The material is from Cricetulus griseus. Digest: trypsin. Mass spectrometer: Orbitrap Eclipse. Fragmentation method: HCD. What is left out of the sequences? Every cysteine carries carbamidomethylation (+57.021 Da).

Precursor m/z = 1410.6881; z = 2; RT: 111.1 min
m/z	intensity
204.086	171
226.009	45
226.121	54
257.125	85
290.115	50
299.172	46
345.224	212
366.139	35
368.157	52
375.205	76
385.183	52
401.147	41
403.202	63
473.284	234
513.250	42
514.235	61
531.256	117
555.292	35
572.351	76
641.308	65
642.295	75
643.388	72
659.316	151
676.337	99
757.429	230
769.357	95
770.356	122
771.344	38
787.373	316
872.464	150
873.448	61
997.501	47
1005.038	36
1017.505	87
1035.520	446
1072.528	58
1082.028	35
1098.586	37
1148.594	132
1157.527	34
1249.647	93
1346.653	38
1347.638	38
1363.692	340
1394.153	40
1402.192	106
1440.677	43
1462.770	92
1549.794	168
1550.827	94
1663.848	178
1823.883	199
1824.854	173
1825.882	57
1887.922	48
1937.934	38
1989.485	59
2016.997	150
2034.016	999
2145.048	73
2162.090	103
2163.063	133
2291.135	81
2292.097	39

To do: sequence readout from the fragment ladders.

Since the precursor at m/z 1410.6881 has charge 2+, its neutral mass is 2819.362 Da.

We read the y series from the C-terminus, starting from water plus a proton (19.018):
y 345.224: +326.206 = unidentified residues
y 473.284: +128.060 = Q
y 572.351: +99.067 = V
y 643.388: +71.037 = A
y 757.429: +114.041 = N
y 872.464: +115.035 = D
y 1035.520: +163.056 = Y
y 1148.594: +113.074 = L/I
y 1249.647: +101.053 = T
y 1363.692: +114.045 = N
y 1462.770: +99.078 = V
y 1549.794: +87.024 = S
y 1663.848: +114.054 = N
y 1823.883: +160.035 = C(+57.02)
y 2034.016: +210.133 = a gap that may be L/I + P (this step gives no order)
y 2162.090: +128.074 = Q
Interval from the last y ion to the full peptide (MH+): 658.28 = unidentified residues

b series | from N-terminus | start H+ (1.007):
b 290.115: +289.108 = unidentified residues
b 403.202: +113.087 = L/I
b 531.256: +128.054 = Q
b 659.316: +128.060 = Q
b 787.373: +128.057 = Q
b 997.501: +210.128 = a gap that may be L/I + P (this step gives no order)
b 1157.527: +160.026 = C(+57.02)

The steps fix [289.108]LQQQ[210.128]CNSVNTLYDNAVQ[326.206], where a mass stands for residues that they leave open. Any L could be I.

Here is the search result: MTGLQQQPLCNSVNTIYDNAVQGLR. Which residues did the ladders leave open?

MTG weighs 289.110, for the gap of 289.108.
PL weighs 210.137, for the gap of 210.128.
GLR weighs 326.207, for the gap of 326.206.
Total: 2819.369 Da calculated, 2819.362 Da from the precursor.

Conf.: very high, 99%
Peak labels: 257.125 [int QQ], 290.115 [b3], 299.172 [int GLQ], 345.224 [y3], 375.205 [a4], 385.183 [b4-H2O], 403.202 [b4], 473.284 [y4], 513.250 [b5-H2O], 514.235 [b5-NH3], 531.256 [b5], 572.351 [y5], 641.308 [b6-H2O], 642.295 [b6-NH3], 643.388 [y6], 659.316 [b6], 757.429 [y7], 769.357 [b7-H2O], 770.356 [b7-NH3], 787.373 [b7], 872.464 [y8], 997.501 [b9], 1017.505 [y18 2+], 1035.520 [y9], 1072.528 [y19-H2O 2+], 1148.594 [y10], 1157.527 [b10], 1249.647 [y11], 1346.653 [y12-NH3], 1363.692 [y12], 1402.192 [p-NH3 2+], 1440.677 [b13-NH3], 1462.770 [y13], 1549.794 [y14], 1663.848 [y15], 1823.883 [y16], 2016.997 [y18-NH3], 2034.016 [y18], 2145.048 [y19-NH3], 2162.090 [y19]